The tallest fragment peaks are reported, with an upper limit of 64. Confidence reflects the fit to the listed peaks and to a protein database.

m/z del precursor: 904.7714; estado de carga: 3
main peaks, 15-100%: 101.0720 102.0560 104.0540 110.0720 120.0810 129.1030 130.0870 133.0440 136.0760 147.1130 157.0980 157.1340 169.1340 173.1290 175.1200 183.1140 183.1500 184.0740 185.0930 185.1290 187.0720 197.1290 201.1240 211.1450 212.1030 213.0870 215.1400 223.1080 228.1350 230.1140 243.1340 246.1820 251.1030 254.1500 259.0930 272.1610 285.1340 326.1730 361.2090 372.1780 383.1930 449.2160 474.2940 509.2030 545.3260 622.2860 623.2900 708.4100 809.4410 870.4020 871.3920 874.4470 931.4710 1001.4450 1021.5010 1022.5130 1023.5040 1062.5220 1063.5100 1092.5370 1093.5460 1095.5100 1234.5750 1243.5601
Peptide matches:
1. LEEEGKDFFVGVQTAMGEEAAIDVK (high, 99%)
Modified residues: none
Calculated mass: 2711.3000 Da
Intensity explained: 38%
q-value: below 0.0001
Species: Neurospora crassa
Measured neutral mass: 2711.292 Da
Stretches of unproven order: L1-E2, E4-F9, V10-A15, E18-A20
Assigned peaks:
| m/z | ion |
|---|---|
| 101.0720 | imm Q |
| 102.0560 | imm E |
| 104.0540 | imm M |
| 120.0810 | imm F |
| 129.1030 | y1-H2O |
| 130.0870 | y1-NH3 |
| 147.1130 | y1 |
| 215.1400 | a2 |
| 243.1340 | b2 |
| 246.1820 | y2 |
| 361.2090 | y3 |
| 372.1780 | b3 |
| 474.2940 | y4 |
| 545.3260 | y5 |
| 874.4470 | y8 |
| 931.4710 | y9 |
| 1062.5220 | y10 |
| 1095.5100 | b9 |

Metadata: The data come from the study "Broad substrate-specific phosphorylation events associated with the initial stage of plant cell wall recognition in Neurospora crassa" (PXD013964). Sample species: Neurospora crassa. Conditions of this sample: strain: FGSC 2489; genotype: wild type; medium: Vogel's salts, pre-grown on 2% sucrose; treatment: D-xylose; dose: 2 mM; time: 2 minute. Proteolysis: trypsin. Mass spectrometer used: Q Exactive.